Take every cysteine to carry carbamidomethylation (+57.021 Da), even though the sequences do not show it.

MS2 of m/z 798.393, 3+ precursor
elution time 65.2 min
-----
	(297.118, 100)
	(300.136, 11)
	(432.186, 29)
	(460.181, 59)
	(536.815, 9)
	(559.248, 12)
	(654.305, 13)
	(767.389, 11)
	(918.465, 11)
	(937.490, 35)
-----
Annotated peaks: 654.305: y5; 767.389: y6 +I; 937.490: y8 +AV; 297.118: b3 +(pyro)-QGQ; 460.181: b4 +Y; 559.248: b5 +V; 432.186: a4; 300.136: int PMA
Top candidate: (pyro)-QGQYVPMAIEEQVAVIYCGVR, strong
Molecular formula: C106H165N27O32S2; Theoretical neutral mass: 2392.1555 Da; Matched intensity: 93%; Cleavages seen: 6 of 20; Residues the ladder does not order: Q1-Q3, P6-V13, A14-V15, Y17-R21

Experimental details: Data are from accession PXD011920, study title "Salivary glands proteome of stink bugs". Recorded for this sample: material: salivary glands (mature females); extract: soluble protein, trypsin digest. The peptides result from digestion with trypsin. MS used: Q Exactive Plus.